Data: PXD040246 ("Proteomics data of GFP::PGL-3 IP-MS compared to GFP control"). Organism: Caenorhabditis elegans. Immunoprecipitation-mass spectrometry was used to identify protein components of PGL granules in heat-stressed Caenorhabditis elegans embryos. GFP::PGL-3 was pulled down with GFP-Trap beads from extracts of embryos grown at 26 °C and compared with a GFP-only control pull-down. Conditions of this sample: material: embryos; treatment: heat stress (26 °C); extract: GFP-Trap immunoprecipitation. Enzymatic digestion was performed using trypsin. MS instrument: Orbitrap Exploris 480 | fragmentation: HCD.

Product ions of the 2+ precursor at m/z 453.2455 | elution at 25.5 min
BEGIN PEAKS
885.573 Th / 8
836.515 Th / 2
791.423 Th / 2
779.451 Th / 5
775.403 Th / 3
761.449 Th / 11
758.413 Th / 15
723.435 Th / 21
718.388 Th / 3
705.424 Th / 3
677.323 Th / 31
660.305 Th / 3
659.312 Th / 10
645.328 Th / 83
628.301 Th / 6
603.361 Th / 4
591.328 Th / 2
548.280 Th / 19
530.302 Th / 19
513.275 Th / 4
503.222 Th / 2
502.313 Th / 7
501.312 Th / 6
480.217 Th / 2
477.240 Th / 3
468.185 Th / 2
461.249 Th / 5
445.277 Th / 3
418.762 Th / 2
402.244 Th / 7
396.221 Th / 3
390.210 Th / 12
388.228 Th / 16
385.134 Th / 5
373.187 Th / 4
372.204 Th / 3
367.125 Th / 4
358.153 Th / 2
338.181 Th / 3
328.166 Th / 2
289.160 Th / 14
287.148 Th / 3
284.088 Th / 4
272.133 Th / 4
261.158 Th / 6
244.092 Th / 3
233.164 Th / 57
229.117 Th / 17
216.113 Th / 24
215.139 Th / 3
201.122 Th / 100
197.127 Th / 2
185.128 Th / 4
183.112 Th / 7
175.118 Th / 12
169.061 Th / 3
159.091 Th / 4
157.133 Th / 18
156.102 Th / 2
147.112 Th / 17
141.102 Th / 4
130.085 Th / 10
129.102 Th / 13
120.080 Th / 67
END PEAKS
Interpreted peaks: y1 = 175.118, y2 = 289.160, y3 = 402.244, y4 = 530.302, y5 = 645.328, y6 = 758.413, b2 = 261.158, y2-NH3 = 272.133, y4-NH3 = 513.275, y5-NH3 = 628.301, a2 = 233.164, imm. F = 120.080
Assignment: FIDQLNR (high)
Molecular formula: C40H64N12O12; Precursor error: -0.2 ppm; Matched intensity: 39%; Backbone bonds with an ion: 6 of 6; Protein match: Nuclear pore complex protein 15 (npp-15, P34343); Position in protein: 1117-1123; Neutral mass: 904.476 Da